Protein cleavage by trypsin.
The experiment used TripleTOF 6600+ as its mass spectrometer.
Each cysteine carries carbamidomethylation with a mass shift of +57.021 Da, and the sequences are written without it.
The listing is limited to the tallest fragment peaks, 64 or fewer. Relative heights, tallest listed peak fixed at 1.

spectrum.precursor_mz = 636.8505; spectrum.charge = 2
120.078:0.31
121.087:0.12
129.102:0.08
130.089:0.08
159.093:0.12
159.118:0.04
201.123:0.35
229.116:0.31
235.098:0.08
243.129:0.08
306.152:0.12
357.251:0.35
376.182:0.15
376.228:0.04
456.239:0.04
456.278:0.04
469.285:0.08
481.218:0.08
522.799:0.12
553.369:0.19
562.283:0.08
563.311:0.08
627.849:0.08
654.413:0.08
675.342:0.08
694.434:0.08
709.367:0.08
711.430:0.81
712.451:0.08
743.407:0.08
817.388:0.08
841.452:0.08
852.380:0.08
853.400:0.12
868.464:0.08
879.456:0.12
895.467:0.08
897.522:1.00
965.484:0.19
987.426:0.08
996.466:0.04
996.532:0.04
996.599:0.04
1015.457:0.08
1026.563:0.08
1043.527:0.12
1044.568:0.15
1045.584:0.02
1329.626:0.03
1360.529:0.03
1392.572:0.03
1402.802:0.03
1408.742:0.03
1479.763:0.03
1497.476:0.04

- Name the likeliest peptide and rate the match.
  DLFWGTPVPLK
Estimated probability: 99%

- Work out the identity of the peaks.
  - 897.522: y8
- 711.430: y7
- 357.251: y3
- 201.123: a2
- 229.116: b2
- 120.078: immonium F
- 553.369: y5
- 376.182: b3
- 1044.568: y9
- 159.093: immonium W
- 522.799: y9++
- 129.102: y1-H2O
- 627.849: precursor-H2O++
- 654.413: y6
- 817.388: b7
- 1026.563: y9-H2O

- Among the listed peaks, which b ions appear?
  b2, b3 and b7.

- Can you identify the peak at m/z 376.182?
  m/z 376.182 is due to b3, that is, the first 3 residues (DLF), charge 1+.

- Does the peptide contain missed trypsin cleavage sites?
  It has none.

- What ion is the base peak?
  The ion observed at m/z 897.522 is y8. It represents the last 8 residues (WGTPVPLK), charge 1+.